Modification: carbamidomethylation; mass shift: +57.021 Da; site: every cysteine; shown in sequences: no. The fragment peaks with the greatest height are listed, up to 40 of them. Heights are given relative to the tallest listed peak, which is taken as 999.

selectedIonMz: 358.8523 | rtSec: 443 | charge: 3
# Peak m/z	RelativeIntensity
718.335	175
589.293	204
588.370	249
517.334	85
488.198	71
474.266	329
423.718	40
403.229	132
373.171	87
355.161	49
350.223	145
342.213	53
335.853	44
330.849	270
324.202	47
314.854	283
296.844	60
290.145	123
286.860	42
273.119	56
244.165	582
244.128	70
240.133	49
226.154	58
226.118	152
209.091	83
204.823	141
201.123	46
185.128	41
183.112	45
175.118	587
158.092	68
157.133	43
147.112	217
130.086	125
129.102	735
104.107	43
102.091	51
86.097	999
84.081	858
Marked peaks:
175.118: y1 +R
290.145: y2 +D
403.229: y3 +I
474.266: y4 +A
589.293: y5 +N[+0.9840]
718.335: y6 +E
423.718: y7^2+ +K
158.092: y1-NH3
273.119: y2-NH3
201.123: a2
355.161: int DKE-H2O
373.171: int DKE
488.198: int DKEN[+0.9840]
84.081: immonium K-NH3
86.097: immonium L/I
Peptide: LDKEN[+0.9840]AIDR
Certainty: tentative
Runners-up: LDKEN[+0.9840]ALDR (tentative)
Measured neutral mass: 1073.535 Da

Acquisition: This one is from Mus musculus. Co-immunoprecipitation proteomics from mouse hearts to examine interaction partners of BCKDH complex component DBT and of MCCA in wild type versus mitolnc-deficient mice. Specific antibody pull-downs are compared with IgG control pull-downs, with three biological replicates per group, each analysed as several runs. Experimental condition: treatment: anti-MCCA antibody pull-down. The digest was prepared with trypsin. The peptide ions were fragmented by HCD; the mass spectrometer was Q Exactive.